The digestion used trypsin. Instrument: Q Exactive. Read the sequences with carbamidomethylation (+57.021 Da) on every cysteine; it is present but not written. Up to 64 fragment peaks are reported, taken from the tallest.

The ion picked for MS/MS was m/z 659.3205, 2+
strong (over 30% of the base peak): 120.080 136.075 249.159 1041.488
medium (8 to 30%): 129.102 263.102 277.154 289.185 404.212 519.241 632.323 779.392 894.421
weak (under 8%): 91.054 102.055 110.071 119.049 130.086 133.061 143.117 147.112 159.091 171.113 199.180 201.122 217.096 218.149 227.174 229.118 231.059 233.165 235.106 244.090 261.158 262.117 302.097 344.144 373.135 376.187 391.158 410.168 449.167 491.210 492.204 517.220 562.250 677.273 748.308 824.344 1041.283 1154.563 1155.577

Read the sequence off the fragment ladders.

Precursor neutral mass is 1316.626 Da (m/z 659.3205, charge state 2+).

y series | from C-terminus | start H2O + H+ (19.018):
y1 147.112: +128.094 = K
y2 218.149: +71.037 = A
y3 289.185: +71.036 = A
y4 404.212: +115.027 = D
y5 519.241: +115.029 = D
y6 632.323: +113.082 = L/I
y7 779.392: +147.069 = F
y8 894.421: +115.029 = D
y9 1041.488: +147.067 = F
y10 1154.563: +113.075 = L/I
From the last y ion to the whole peptide (MH+): 163.07 = Y

The matched peptide reads YLFDFLDDAAK and has a calculated mass of 1316.629 Da. Telling L from I takes more than these masses.

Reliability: 99%
Assigned peaks: 147.112 [y1+]; 218.149 [y2+]; 289.185 [y3+]; 404.212 [y4+]; 519.241 [y5+]; 632.323 [y6+]; 779.392 [y7+]; 894.421 [y8+]; 1041.488 [y9+]; 1154.563 [y10+]; 277.154 [b2+]; 129.102 [y1-H2O+]; 130.086 [y1-NH3+]; 201.122 [y2-NH3+]; 249.159 [a2+]; 229.118 [int(LD)]; 231.059 [int(DD)]; 233.165 [int(LF-CO)]; 235.106 [int(FD-CO)]; 261.158 [int(LF)]; 263.102 [int(FD)]; 302.097 [int(DDA)]; 344.144 [int(LDD)]; 373.135 [int(DDAA)]; 376.187 [int(LFD)]; 410.168 [int(FDF)]; 491.210 [int(DFLD)]; 120.080 [immonium F]; 136.075 [immonium Y]